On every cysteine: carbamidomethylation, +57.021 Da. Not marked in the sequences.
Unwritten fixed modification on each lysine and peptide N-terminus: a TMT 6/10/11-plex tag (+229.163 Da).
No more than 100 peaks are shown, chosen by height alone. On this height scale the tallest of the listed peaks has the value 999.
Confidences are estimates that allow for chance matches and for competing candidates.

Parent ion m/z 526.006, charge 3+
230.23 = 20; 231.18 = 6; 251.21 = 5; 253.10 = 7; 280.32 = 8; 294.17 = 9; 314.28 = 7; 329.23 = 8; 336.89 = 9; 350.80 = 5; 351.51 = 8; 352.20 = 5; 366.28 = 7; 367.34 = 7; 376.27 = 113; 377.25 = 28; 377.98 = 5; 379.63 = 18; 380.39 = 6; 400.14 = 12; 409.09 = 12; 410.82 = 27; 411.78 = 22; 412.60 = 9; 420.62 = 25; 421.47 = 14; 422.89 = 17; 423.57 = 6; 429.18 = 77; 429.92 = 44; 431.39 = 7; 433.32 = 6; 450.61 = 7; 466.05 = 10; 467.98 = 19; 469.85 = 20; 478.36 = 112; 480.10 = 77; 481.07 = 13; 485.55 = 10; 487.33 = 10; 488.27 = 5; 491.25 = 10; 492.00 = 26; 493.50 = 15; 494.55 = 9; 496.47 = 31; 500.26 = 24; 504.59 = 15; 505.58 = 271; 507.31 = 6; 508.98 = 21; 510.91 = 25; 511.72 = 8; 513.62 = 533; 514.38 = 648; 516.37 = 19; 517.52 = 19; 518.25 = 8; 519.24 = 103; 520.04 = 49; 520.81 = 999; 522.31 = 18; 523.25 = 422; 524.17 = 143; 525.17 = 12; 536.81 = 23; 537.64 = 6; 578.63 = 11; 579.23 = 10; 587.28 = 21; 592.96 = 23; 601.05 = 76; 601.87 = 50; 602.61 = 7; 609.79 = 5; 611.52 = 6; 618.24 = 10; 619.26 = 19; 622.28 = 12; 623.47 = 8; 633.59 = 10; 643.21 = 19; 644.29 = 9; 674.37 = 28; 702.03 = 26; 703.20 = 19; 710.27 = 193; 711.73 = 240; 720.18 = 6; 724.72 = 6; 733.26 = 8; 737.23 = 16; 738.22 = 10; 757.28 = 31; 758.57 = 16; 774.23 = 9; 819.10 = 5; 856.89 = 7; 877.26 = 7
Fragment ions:
ion	m/z
y1 +K	376.27
y2 +E	505.58
b1 +K	587.28
b5++	480.10
b7++ +IE	601.05
y1 M+1	377.25
Shortlist:
  KLGSNIEK | probable, 90%
Mods: only the fixed ones; Chemical formula: C62[13C]12H129N14[15N]3O19; Explained intensity: 11%; Bond coverage: 4 of 7; Neutral mass: 1574.996 Da

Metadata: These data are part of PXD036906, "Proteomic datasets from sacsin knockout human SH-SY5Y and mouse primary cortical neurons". Sample species: Mus musculus. Enzymatic digestion was performed using trypsin. Fragmentation | CID. Expect fragment mass errors of up to 0.5 m/z.